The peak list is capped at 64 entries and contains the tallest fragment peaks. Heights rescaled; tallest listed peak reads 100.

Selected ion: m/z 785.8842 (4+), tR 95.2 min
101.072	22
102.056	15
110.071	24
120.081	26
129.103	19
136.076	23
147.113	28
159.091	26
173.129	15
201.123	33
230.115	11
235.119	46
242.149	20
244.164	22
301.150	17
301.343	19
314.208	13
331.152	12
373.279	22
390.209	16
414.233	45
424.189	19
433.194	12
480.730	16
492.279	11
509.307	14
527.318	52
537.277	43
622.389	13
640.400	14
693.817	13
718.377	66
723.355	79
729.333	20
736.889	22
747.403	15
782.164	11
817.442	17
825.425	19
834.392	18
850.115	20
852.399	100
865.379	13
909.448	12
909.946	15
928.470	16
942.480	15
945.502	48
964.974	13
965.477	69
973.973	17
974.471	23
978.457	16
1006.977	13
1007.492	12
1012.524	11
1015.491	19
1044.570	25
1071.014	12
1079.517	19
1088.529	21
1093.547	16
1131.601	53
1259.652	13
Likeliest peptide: HPNGTQETILLNHTFNETQIEWFRAGS
Probability: 0.90
Close rivals: none in contention
Formula: C139H206N40O44; Calculated mass: 3139.5112 Da; Mass error: -1.1 ppm; Bonds covered: 11 of 26; Protein match: Aconitate hydratase, mitochondrial (Aco2, Q99KI0); Taxon: Mus musculus; Precursor neutral mass: 3139.508 Da; Stretches of unproven order: H1-P2, N3-T8, L10-N16, R24-S27
Peaks accounted for: 390.209 = y4; 537.277 = y5 +F; 723.355 = y6 +W; 852.399 = y7 +E; 965.477 = y8 +I; 1093.547 = y9 +Q; 235.119 = b2 +HP; 865.379 = b8; 433.194 = b8^2; 978.457 = b9 +I; 909.448 = b16^2; 973.973 = b17^2 +E; 1088.529 = b19^2 +TQ; 834.392 = y7-H2O; 331.152 = b3-H2O; 424.189 = b8-H2O^2; 480.730 = b9-H2O^2; 964.974 = b17-H2O^2; 1015.491 = b18-H2O^2; 1079.517 = b19-H2O^2; 230.115 = internal-TQ; 242.149 = internal-QI; 101.072 = imm(Q); 102.056 = imm(E); 110.071 = imm(H); 120.081 = imm(F); 159.091 = imm(W); 909.946 = b16^2 13C; 974.471 = b17^2 13C

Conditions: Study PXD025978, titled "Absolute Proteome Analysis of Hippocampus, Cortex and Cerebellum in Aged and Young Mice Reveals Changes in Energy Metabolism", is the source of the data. The sample derives from Mus musculus. Recorded for this sample: strain: C57BL/10J; extract: SDS lysate, MED FASP LysC and trypsin digest. Protein digestion was performed with trypsin. Acquisition: HCD on Q Exactive HF.